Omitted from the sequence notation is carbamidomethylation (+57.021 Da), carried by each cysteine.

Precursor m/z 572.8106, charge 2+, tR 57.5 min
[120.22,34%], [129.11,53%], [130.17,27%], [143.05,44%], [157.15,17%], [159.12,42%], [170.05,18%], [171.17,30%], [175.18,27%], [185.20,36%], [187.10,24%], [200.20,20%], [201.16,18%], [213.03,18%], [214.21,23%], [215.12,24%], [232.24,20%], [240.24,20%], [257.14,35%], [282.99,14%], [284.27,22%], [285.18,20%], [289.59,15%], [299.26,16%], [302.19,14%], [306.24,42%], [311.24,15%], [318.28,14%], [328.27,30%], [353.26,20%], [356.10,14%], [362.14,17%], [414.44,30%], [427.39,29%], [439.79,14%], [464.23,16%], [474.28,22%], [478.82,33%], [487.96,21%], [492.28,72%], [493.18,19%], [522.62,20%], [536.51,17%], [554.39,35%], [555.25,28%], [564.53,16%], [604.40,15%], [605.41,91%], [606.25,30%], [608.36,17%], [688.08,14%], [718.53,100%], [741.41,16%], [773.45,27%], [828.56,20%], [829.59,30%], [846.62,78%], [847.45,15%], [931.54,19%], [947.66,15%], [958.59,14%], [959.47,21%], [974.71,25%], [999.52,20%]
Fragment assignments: {"175.18": "y1", "306.24": "y2", "492.28": "y4", "605.41": "y5", "718.53": "y6", "846.62": "y7", "974.71": "y8", "487.96": "y8²⁺", "171.17": "b2", "299.26": "b3", "427.39": "b4", "157.15": "y1-H2O", "474.28": "y4-H2O", "828.56": "y7-H2O", "493.18": "y4 M+1", "606.25": "y5 M+1", "847.45": "y7 M+1"}
First choice: VAQQLLGEMR [99%]
Calculated mass: 1143.6070 Da
Precursor error: -0.3 ppm
Backbone bonds with an ion: 7 of 9
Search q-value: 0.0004
Order taken from the database: V1-A2, G7-E8

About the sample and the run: The analysed material came from Deinococcus radiodurans R1 = ATCC 13939 = DSM 20539. The sample: strain: R1 (ATCC 13939); material: whole-cell lysate; genotype: wild type; treatment: 8-oxoG-modified RNA bait; medium: TGY; time: harvested at OD600 0.8; extract: RNA affinity pull-down eluate. Peptides were produced with trypsin as the protease. MS2 fragmentation method: HCD. The fragment scans are low resolution (about ±0.5 m/z).